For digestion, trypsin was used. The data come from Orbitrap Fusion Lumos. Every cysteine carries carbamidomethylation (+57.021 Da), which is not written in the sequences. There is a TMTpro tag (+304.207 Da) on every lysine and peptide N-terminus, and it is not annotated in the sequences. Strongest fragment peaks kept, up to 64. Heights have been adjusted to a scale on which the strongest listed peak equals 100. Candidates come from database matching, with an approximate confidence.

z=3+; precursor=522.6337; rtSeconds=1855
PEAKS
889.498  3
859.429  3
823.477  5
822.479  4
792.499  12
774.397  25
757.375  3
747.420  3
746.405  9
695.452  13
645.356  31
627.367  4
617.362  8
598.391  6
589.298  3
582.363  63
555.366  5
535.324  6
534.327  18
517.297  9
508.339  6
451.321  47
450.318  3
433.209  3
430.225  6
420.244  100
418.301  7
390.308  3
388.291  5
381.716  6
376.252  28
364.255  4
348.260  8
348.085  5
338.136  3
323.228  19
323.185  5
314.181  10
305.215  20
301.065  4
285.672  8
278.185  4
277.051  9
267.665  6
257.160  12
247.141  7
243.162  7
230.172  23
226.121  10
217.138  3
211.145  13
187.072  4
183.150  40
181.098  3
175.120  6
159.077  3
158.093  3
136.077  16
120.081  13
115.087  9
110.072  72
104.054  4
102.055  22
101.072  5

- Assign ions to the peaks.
  m/z 451.321: y1
m/z 582.363: y2
m/z 695.452: y3
m/z 792.499: y4
m/z 420.244: b1
m/z 517.297: b2
m/z 645.356: b3
m/z 774.397: b4
m/z 757.375: b4-NH3
m/z 617.362: a3
m/z 746.405: a4
m/z 101.072: imm. Q
m/z 102.055: imm. E
m/z 104.054: imm. M
m/z 305.215: whole tag

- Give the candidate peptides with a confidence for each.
  #1 DPQEPIMK	99%

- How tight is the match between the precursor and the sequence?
  Calculated m/z: 522.6333; error: +0.8 ppm.

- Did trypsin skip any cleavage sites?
  None.

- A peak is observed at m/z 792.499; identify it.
  Assignment for m/z 792.499: y4, i.e. the last 4 residues (PIMK), charge 1+.